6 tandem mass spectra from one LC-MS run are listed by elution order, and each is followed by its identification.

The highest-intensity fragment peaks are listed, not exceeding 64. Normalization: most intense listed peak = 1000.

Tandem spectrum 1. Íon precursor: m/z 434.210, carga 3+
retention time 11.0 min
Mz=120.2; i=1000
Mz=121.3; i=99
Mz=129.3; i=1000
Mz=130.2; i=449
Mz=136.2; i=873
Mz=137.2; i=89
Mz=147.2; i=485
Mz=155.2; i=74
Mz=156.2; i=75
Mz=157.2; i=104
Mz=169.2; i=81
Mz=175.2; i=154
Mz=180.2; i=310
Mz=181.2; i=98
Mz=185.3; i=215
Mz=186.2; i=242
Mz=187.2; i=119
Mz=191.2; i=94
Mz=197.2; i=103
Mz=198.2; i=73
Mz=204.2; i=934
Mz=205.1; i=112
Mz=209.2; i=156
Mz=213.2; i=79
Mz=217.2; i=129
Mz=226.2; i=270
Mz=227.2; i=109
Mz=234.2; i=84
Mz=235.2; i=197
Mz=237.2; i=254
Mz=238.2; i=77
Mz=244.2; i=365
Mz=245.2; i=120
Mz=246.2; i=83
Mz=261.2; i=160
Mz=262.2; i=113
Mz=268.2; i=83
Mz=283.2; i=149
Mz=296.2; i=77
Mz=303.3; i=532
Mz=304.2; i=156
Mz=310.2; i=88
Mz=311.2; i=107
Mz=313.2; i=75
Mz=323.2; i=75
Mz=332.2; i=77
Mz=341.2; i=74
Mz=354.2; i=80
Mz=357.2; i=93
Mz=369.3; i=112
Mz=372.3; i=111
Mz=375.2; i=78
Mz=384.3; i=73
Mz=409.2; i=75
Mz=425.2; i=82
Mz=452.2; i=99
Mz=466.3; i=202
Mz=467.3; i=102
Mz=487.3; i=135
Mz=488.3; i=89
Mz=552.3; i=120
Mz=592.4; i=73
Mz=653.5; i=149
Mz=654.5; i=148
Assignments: 147.2: y1 +K | 204.2: y2 +G | 303.3: y3 +V | 466.3: y4 +Y | 244.2: b2 +DK | 372.3: b3 +Q | 487.3: b4 +D | 129.3: y1-H2O | 186.2: y2-H2O | 226.2: b2-H2O | 354.2: b3-H2O | 409.2: b7-H2O 2+ | 120.2: Imm-F | 136.2: Imm-Y
Possible peptides:
1. DKQDSNFYVGK [confident, 99%]
Monoisotopic mass: 1299.6095 Da; Taxon: Apis mellifera; Measured neutral mass: 1299.608 Da

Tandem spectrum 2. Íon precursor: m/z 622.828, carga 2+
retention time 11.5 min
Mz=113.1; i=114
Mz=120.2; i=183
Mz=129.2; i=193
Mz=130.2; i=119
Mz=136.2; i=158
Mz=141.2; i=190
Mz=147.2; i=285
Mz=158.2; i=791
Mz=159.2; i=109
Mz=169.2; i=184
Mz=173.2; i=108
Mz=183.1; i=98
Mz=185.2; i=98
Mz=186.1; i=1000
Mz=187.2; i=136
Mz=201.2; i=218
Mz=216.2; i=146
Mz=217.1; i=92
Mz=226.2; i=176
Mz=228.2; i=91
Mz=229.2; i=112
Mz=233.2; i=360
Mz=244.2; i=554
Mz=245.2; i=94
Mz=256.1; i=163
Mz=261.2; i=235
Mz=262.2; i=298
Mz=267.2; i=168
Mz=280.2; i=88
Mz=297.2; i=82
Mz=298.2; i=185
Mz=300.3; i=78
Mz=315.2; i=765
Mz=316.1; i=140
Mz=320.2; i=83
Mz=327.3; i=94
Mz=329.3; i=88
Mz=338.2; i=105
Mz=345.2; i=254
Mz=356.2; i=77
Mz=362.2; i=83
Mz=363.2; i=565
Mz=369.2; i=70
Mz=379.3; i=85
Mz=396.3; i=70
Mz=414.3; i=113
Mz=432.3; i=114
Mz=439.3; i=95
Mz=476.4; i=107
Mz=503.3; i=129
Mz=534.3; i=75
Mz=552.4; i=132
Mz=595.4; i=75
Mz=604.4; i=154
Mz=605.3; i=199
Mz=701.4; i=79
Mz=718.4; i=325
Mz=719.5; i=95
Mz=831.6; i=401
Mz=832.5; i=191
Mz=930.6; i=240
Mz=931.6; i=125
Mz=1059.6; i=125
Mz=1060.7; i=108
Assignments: 147.2: y1 +K | 244.2: y2 +P | 345.2: y3 +T | 432.3: y4 +S | 503.3: y5 +A | 604.4: y6 +T | 718.4: y7 +N | 831.6: y8 +I | 930.6: y9 +V | 1059.6: y10 +E | 186.1: b2 +NA | 315.2: b3 +E | 414.3: b4 +V | 129.2: y1-H2O | 226.2: y2-H2O | 327.3: y3-H2O | 701.4: y7-NH3 | 169.2: b2-NH3 | 297.2: b3-H2O | 298.2: b3-NH3 | 396.3: b4-H2O | 158.2: a2 | 719.5: y7 M+1 | 832.5: y8 M+1 | 931.6: y9 M+1
Possible peptides:
1. NAEVINTASTPK [confident, 99%]
Monoisotopic mass: 1243.6408 Da; Taxon: Apis mellifera; Measured neutral mass: 1243.641 Da

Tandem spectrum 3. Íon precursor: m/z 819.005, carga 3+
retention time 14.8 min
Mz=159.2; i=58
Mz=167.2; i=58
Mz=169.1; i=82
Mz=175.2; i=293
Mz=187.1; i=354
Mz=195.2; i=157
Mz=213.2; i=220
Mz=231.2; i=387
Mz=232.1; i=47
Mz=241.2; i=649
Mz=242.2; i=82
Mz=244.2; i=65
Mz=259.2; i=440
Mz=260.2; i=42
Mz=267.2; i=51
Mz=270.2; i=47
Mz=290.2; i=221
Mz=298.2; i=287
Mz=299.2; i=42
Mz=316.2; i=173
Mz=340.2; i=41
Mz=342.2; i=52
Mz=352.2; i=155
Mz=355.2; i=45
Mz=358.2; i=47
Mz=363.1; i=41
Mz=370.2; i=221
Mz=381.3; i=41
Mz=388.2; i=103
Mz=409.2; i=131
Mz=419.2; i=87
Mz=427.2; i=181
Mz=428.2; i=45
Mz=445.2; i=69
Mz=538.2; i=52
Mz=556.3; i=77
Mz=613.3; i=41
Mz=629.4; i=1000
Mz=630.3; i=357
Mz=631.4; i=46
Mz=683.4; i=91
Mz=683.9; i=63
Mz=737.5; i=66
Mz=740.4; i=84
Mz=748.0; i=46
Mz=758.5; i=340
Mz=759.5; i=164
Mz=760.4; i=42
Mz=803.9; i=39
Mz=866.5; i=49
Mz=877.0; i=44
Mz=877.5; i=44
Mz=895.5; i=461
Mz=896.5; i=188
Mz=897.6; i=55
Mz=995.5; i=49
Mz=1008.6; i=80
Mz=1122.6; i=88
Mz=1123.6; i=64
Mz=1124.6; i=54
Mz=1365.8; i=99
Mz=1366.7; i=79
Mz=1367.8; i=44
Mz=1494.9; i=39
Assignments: 175.2: y1 +R | 290.2: y2 +D | 419.2: y3 +E | 629.4: y5 +PI | 758.5: y6 +E | 895.5: y7 +H | 1008.6: y8 +I | 1122.6: y9 +N | 1365.8: y12 +GGE | 683.4: y12 2+ | 1494.9: y13 +E | 748.0: y13 2+ | 877.0: y15 2+ +EE | 259.2: b2 +EE | 388.2: b3 +E | 445.2: b4 +G | 352.2: b6 2+ +EE | 740.4: y6-H2O | 241.2: b2-H2O | 370.2: b3-H2O | 427.2: b4-H2O | 556.3: b5-H2O | 231.2: a2 | 428.2: b4-H2O M+1 | 630.3: y5 M+1 | 759.5: y6 M+1 | 896.5: y7 M+1 | 1123.6: y9 M+1 | 1366.7: y12 M+1
Possible peptides:
1. EEEGEEEEEGGENIHEPIEDR [confident, 99%]
Monoisotopic mass: 2453.9943 Da; Taxon: Apis mellifera; Measured neutral mass: 2453.993 Da

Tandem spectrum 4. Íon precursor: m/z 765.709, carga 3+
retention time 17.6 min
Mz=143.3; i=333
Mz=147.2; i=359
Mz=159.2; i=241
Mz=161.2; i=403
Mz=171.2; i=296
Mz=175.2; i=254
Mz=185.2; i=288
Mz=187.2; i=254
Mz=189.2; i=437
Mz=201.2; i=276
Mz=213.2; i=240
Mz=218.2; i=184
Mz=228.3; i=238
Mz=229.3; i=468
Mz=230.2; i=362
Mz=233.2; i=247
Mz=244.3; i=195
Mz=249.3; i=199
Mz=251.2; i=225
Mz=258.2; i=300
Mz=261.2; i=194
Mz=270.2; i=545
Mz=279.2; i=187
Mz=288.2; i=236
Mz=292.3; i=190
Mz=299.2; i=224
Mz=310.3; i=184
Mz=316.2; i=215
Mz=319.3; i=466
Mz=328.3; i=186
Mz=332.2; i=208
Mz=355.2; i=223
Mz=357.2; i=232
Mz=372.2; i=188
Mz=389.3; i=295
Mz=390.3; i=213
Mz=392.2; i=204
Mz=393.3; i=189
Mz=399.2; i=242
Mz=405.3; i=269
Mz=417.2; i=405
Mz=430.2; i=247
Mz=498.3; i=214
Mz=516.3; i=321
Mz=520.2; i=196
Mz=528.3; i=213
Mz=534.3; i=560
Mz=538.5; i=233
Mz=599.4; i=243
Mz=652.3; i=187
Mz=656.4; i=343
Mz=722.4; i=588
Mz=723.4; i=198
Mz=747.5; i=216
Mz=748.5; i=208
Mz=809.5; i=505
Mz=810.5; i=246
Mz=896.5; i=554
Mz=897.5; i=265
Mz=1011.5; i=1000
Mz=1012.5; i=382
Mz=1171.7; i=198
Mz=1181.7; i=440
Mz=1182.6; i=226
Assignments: 147.2: y1 +K | 218.2: y2 +A | 319.3: y3 +T | 534.3: y5 +SQ | 722.4: y7 +GM | 809.5: y8 +S | 405.3: y8 2+ | 896.5: y9 +S | 1011.5: y10 +D | 1181.7: y12 +GI | 189.2: b2 +TS | 288.2: b3 +V | 417.2: b4 +E | 516.3: b5 +V | 1171.7: b12 | 201.2: y2-NH3 | 171.2: b2-H2O | 270.2: b3-H2O | 399.2: b4-H2O | 498.3: b5-H2O | 161.2: a2 | 389.3: a4 | 723.4: y7 M+1 | 897.5: y9 M+1 | 1012.5: y10 M+1 | 1182.6: y12 M+1
Possible peptides:
1. TSVEVKPSNTAGIDSSGMSQTAK [confident, 99%]
Monoisotopic mass: 2294.1060 Da; Taxon: Apis mellifera; Measured neutral mass: 2294.105 Da

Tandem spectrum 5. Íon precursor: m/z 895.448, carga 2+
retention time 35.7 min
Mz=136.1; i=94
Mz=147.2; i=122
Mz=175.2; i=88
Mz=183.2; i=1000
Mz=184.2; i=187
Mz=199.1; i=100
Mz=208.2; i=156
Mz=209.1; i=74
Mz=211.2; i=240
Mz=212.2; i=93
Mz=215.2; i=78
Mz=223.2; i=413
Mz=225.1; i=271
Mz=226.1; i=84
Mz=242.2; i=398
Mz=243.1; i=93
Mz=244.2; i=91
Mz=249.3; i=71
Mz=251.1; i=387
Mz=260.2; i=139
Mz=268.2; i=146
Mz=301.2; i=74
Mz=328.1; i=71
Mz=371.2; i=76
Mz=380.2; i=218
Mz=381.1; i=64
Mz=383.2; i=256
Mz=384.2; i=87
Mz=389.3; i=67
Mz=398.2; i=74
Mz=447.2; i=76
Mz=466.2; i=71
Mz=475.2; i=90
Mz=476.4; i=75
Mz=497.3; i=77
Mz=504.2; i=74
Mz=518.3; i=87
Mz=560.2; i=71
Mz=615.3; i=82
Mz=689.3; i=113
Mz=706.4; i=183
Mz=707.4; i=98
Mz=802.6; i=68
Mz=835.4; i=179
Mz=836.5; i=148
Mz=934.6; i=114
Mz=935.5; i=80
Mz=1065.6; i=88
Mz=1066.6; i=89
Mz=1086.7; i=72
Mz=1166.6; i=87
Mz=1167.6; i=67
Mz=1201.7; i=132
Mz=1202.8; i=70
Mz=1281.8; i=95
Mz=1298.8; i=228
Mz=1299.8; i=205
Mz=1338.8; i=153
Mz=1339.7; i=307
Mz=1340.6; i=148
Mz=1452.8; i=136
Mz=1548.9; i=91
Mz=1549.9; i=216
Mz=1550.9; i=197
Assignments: 147.2: y1 +K | 260.2: y2 +L | 389.3: y3 +E | 518.3: y4 +E | 706.4: y6 +TS | 835.4: y7 +E | 934.6: y8 +V | 1065.6: y9 +M | 1166.6: y10 +T | 1281.8: y11 +D | 1338.8: y12 +G | 1548.9: y14 +PI | 242.2: b2 +LQ | 371.2: y3-H2O | 689.3: y6-NH3 | 225.1: b2-NH3 | 1066.6: b10-H2O | 935.5: y8 M+1
Possible peptides:
1. LQPIGDTMVETSEELK [confident, 99%]
Monoisotopic mass: 1788.8815 Da; Taxon: Apis mellifera; Measured neutral mass: 1788.881 Da

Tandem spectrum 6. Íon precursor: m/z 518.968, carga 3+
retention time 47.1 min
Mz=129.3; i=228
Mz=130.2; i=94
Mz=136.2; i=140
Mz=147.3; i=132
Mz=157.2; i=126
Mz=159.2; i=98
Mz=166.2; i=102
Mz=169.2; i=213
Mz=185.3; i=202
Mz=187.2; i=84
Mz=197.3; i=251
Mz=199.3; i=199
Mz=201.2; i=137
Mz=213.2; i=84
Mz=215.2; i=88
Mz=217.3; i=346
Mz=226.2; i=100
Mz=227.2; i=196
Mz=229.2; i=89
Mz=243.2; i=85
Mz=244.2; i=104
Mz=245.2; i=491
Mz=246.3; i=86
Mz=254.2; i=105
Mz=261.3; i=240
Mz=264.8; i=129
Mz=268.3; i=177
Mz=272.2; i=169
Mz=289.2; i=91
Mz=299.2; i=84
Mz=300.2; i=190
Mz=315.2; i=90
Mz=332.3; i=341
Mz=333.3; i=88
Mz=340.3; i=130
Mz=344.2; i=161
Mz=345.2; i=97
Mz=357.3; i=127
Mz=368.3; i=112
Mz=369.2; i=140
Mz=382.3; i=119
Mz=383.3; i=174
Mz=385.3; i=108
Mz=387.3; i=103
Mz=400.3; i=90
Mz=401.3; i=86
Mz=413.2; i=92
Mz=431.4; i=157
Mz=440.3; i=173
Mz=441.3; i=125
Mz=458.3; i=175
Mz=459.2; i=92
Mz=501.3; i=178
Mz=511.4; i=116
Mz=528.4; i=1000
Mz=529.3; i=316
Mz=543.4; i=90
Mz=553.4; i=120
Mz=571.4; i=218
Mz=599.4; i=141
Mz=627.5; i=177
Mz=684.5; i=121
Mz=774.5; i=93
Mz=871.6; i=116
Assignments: 147.3: y1 +K | 261.3: y2 +N | 332.3: y3 +A | 431.4: y4 +V | 528.4: y5 +P | 627.5: y6 +V | 774.5: y7 +F | 871.6: y8 +P | 185.3: b2 +IA | 300.2: b3 +D | 571.4: b6 +ITG | 684.5: b7 +L | 243.2: y2-H2O | 244.2: y2-NH3 | 315.2: y3-NH3 | 511.4: y5-NH3 | 553.4: b6-H2O | 157.2: a2 | 272.2: a3 | 385.3: a4 | 543.4: a6 | 413.2: b4 or y4-H2O | 529.3: y5 M+1
Possible peptides:
1. IADITGLPFVPVANK [confident, 99%]
Monoisotopic mass: 1553.8817 Da; Taxon: Apis mellifera; Measured neutral mass: 1553.882 Da

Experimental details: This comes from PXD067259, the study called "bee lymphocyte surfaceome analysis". Source species: Apis mellifera. The sample: material: hemocytes; extract: cell-surface tryptic shaving peptides. Cleavage enzyme: trypsin. Instrument and fragmentation method: Orbitrap Exploris 240, HCD. Fragment masses are of low resolution, good to about 0.5 m/z.